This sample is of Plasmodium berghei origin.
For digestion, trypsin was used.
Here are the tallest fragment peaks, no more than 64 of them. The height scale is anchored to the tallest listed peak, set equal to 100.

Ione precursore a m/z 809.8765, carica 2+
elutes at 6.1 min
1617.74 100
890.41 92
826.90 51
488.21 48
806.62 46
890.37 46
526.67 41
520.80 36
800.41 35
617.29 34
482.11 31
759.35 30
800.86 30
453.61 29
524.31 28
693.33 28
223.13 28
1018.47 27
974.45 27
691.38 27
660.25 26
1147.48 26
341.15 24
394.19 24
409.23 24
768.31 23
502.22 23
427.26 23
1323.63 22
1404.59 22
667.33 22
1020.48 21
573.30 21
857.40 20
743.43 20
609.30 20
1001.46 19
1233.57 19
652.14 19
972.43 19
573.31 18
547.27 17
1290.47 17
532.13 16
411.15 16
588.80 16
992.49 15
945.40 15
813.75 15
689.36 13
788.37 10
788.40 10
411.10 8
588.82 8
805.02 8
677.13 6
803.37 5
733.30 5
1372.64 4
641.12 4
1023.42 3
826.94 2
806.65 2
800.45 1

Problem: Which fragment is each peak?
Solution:
m/z 890.41: y(8)
m/z 759.35: y(14)(2+)
m/z 800.86: p-18(2+)
m/z 1018.47: y(9)
m/z 1147.48: b(11)
m/z 502.22: b(5)
m/z 1404.59: y(13)
m/z 1001.46: y(9)-17
m/z 573.31: y(5)
m/z 803.37: y(7)

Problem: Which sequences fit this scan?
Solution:
#1 TIDGDVQSDDTPVEK [99%]

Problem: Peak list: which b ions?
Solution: b5 and b11.

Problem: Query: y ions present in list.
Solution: y5, y7, y8, y9, y13 and y14.

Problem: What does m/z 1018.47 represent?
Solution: The peak at m/z 1018.47 is y(9): the last 9 residues (QSDDTPVEK), charge 1+.